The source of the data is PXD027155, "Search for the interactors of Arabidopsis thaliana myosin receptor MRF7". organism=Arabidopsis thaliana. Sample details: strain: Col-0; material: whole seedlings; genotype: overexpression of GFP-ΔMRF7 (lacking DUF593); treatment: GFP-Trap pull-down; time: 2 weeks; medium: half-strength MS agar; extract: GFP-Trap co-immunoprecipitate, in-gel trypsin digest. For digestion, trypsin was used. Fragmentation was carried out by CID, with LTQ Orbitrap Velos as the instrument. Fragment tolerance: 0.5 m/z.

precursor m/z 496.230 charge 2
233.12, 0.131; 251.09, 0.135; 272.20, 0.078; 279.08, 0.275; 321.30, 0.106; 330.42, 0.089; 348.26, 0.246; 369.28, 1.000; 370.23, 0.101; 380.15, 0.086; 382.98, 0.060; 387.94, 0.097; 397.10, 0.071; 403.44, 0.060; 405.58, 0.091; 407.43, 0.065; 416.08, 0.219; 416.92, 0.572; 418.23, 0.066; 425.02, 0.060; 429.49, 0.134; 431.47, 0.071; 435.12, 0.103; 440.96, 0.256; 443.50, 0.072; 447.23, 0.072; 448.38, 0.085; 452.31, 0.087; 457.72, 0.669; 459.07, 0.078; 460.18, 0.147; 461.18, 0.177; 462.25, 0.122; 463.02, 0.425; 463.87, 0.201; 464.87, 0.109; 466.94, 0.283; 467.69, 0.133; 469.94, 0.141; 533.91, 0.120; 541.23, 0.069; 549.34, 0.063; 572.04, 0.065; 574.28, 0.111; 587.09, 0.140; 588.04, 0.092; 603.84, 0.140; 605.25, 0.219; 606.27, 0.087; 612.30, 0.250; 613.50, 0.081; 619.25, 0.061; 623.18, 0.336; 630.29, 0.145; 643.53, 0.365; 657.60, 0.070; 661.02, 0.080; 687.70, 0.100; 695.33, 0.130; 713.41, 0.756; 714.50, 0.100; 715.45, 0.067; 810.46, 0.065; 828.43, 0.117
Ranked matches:
- YDTDQPPR: 99%
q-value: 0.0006
Precursor neutral mass: 990.445 Da
Order not shown by the fragments: D4-Q5, P7-R8
Peak assignments: a2 (251.09), y2 (272.20), b2 (279.08), y3 (369.28), y3 M+1 (370.23), b3 (380.15), b5-H2O (605.25), b5-H2O M+1 (606.27), y5 (612.30), y5 M+1 (613.50), b5 (623.18), y6-H2O (695.33), y6 (713.41), y6 M+1 (714.50), y7-H2O (810.46), y7 (828.43)